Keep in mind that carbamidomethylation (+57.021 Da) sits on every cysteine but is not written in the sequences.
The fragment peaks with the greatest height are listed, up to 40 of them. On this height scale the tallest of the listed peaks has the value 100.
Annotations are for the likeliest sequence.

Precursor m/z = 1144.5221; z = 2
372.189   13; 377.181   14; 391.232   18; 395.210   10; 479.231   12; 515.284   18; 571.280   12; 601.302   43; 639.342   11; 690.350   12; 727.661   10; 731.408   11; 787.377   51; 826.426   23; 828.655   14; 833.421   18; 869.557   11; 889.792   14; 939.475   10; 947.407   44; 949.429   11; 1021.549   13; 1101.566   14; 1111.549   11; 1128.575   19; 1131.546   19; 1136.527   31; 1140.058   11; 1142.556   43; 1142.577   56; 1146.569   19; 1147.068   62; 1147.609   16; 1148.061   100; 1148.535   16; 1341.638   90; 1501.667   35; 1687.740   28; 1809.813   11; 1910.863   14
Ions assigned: 1341.638 y12; 787.377 b7; 947.407 b8; 601.302 b6; 1501.667 y13; 1687.740 y14; 1910.863 b17; 479.231 y4; 1809.813 b16
Likeliest peptide: GVIAMEWCPSDSSYLLTCAK (0.90)
Modified residues: only the fixed ones
Formula: C99H154N24O32S3
Mass error: -1.2 ppm
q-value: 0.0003
Measured neutral mass: 2287.030 Da

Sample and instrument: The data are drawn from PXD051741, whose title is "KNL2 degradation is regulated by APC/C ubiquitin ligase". The sample originates from Arabidopsis thaliana. The sample: extract: IgG bead affinity purification, in-gel tryptic digest. The digest was prepared with trypsin. Analysis was carried out on maXis.